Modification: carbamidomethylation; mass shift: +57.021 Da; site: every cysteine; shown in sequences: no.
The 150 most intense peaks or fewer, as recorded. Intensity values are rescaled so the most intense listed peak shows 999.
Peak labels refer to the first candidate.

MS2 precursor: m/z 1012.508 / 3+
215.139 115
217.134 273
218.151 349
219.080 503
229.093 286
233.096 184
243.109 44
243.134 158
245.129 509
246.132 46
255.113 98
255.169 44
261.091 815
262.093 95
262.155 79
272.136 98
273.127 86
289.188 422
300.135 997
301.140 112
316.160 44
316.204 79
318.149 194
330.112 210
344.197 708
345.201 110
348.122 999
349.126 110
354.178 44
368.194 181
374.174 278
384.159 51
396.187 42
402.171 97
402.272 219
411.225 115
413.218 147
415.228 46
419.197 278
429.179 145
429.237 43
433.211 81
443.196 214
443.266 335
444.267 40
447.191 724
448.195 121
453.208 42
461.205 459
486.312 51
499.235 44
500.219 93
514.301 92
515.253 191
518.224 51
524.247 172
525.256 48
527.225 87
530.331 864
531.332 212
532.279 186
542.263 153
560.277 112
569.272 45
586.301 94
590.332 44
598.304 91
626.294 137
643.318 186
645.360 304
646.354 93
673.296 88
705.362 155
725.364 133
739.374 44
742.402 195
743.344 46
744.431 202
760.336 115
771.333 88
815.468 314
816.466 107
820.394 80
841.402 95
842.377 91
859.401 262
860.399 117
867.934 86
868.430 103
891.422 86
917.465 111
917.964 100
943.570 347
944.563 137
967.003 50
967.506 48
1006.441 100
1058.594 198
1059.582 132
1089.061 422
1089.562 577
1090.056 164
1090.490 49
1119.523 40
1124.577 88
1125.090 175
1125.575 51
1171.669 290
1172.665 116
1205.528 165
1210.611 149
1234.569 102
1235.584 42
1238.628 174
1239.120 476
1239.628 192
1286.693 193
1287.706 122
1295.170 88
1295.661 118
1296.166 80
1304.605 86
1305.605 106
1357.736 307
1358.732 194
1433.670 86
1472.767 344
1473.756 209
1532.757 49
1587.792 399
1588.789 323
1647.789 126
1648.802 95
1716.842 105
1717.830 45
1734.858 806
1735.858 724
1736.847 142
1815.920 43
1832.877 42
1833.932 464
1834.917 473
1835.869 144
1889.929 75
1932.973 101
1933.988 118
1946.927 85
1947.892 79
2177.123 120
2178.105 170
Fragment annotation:
| m/z | ion |
|---|---|
| 218.151 | y_2 +AK |
| 289.188 | y_3 +A |
| 402.272 | y_4 +L |
| 530.331 | y_6 +GA |
| 645.360 | y_7 +D |
| 744.431 | y_8 +V |
| 815.468 | y_9 +A |
| 943.570 | y_10 +K |
| 1058.594 | y_11 +D |
| 1171.669 | y_12 +L |
| 1286.693 | y_13 +D |
| 1357.736 | y_14 +A |
| 1472.767 | y_15 +D |
| 1587.792 | y_16 +D |
| 1734.858 | y_17 +F |
| 867.934 | y_17++ |
| 1833.932 | y_18 +V |
| 917.465 | y_18++ |
| 1932.973 | y_19 +V |
| 967.003 | y_19++ |
| 2177.123 | y_21 +PF |
| 1089.061 | y_21++ |
| 1124.577 | y_22++ +A |
| 1238.628 | y_25++ +GGN |
| 1295.170 | y_26++ +L |
| 318.149 | b_3 +VSM |
| 447.191 | b_4 +E |
| 560.277 | b_5 +L |
| 859.401 | b_9 |
| 1716.842 | y_17-H2O |
| 1815.920 | y_18-H2O |
| 300.135 | b_3-H2O |
| 429.179 | b_4-H2O |
| 542.263 | b_5-H2O |
| 771.333 | b_8-NH3 |
| 841.402 | b_9-H2O |
| 842.377 | b_9-NH3 |
| 419.197 | a_4 |
| 532.279 | a_5 |
| 215.139 | internal EL-CO |
| 217.134 | internal PF-CO |
| 219.080 | internal SM |
| 229.093 | internal GGN |
| 233.096 | internal ME-CO |
| 243.109 | internal GNA |
| 243.134 | internal EL |
| 245.129 | internal PF |
| 261.091 | internal ME |
| 330.112 | internal SME-H2O |
| 344.197 | internal PFV |
| 348.122 | internal SME |
| 374.174 | internal MEL |
| 443.266 | internal PFVV |
| 461.205 | internal SMEL |
| 590.332 | internal PFVVF |
| 705.362 | internal PFVVFD |
| 246.132 | internal PF iso1 |
| 262.093 | internal ME iso1 |
| 301.140 | b_3-H2O iso1 |
| 345.201 | internal PFV iso1 |
| 349.126 | internal SME iso1 |
| 444.267 | internal PFVV iso1 |
| 448.195 | b_4 iso1 |
| 531.332 | y_6 iso1 |
| 816.466 | y_9 iso1 |
| 860.399 | b_9 iso1 |
| 868.430 | y_17++ iso1 |
| 917.964 | y_18++ iso1 |
| 967.506 | y_19++ iso1 |
| 1089.562 | y_21++ iso1 |
| 1090.056 | y_21++ iso2 |
| 1172.665 | y_12 iso1 |
| 1239.120 | y_25++ iso1 |
| 1239.628 | y_25++ iso2 |
| 1287.706 | y_13 iso1 |
| 1295.661 | y_26++ iso1 |
| 1296.166 | y_26++ iso2 |
| 1358.732 | y_14 iso1 |
| 1588.789 | y_16 iso1 |
| 1735.858 | y_17 iso1 |
| 1736.847 | y_17 iso2 |
| 1933.988 | y_19 iso1 |
Shortlist: {"VSMELGGNAPFVVFDDADLDKAVDGALAAK": "confident"}
Modifications: none | Bond coverage: 22 of 29 | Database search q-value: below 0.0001 | Observed mass: 3034.502 Da

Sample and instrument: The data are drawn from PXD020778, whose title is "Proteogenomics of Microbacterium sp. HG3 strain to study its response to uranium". The material is from Microbacterium sp. Cleavage enzyme: trypsin. Data acquired on Q Exactive HF.